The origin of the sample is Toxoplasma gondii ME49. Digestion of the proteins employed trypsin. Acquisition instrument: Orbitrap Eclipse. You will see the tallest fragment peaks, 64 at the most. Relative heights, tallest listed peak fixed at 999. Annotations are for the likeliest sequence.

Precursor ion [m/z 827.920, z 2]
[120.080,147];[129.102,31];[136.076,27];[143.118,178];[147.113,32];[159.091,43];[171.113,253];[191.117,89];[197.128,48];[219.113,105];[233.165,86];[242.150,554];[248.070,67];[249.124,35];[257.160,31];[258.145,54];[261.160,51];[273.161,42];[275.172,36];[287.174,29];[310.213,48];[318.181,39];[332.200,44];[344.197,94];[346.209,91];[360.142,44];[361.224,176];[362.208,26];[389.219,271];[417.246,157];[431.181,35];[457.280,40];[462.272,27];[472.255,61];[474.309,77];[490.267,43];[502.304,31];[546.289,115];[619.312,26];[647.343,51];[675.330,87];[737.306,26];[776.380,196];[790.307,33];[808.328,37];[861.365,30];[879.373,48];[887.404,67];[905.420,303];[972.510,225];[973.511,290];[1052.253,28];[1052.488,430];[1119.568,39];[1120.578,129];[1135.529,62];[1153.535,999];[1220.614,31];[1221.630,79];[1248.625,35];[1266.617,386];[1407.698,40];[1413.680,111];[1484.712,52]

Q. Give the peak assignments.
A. 147.113 (y1 +K), 275.172 (y2 +Q), 346.209 (y3 +A), 417.246 (y4 +A), 546.289 (y5 +E), 675.330 (y6 +E), 776.380 (y7 +T), 905.420 (y8 +E), 1052.488 (y9 +F), 1153.535 (y10 +T), 1266.617 (y11 +I), 1413.680 (y12 +F), 1484.712 (y13 +A), 171.113 (b2 +GI), 242.150 (b3 +A), 389.219 (b4 +F), 502.304 (b5 +I), 129.102 (y1-18), 257.160 (y2-18), 258.145 (y2-17), 887.404 (y8-18), 1135.529 (y10-18), 1248.625 (y11-18), 143.118 (a2), 361.224 (a4), 474.309 (a5), 191.117 (AF-28 internal), 219.113 (AF internal), 233.165 (FI-28 internal), 249.124 (TF internal), 261.160 (FI internal), 344.197 (FIT-18 internal), 360.142 (ETE internal), 362.208 (FIT internal), 120.080 (immonium F)

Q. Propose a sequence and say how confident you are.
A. {"GIAFITFETEEAAQK": "99%"}

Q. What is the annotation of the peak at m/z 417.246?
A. That peak, m/z 417.246, is y4: the last 4 residues (AAQK), charge 1+.

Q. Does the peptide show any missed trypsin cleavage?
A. The peptide contains none.

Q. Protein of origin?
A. RNA recognition motif-containing protein (TGME49_291930, A0A125YWS3), residues 481 to 495.

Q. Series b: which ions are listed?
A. b2, b3, b4 and b5.